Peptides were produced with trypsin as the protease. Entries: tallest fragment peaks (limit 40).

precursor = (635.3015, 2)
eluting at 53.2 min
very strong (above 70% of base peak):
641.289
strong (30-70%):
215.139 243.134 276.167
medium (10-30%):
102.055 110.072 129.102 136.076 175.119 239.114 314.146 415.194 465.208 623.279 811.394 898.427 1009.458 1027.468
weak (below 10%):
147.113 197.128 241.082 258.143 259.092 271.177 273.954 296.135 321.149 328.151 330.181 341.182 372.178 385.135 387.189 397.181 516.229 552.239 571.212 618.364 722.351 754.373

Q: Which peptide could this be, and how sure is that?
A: LEESGLPETHSA
Confidence: high, 99%

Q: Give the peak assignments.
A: 314.146 -> y3 | 415.194 -> y4 | 641.289 -> y6 | 321.149 -> y6^2 | 754.373 -> y7 | 811.394 -> y8 | 898.427 -> y9 | 1027.468 -> y10 | 243.134 -> b2 | 372.178 -> b3 | 516.229 -> b5 | 296.135 -> y3-H2O | 397.181 -> y4-H2O | 623.279 -> y6-H2O | 1009.458 -> y10-H2O | 215.139 -> a2 | 239.114 -> TH internal | 241.082 -> EE-H2O internal | 258.143 -> SGL internal | 259.092 -> EE internal | 328.151 -> PET internal | 387.189 -> ESGL internal | 465.208 -> PETH internal | 552.239 -> PETHS internal | 102.055 -> imm(E) | 110.072 -> imm(H)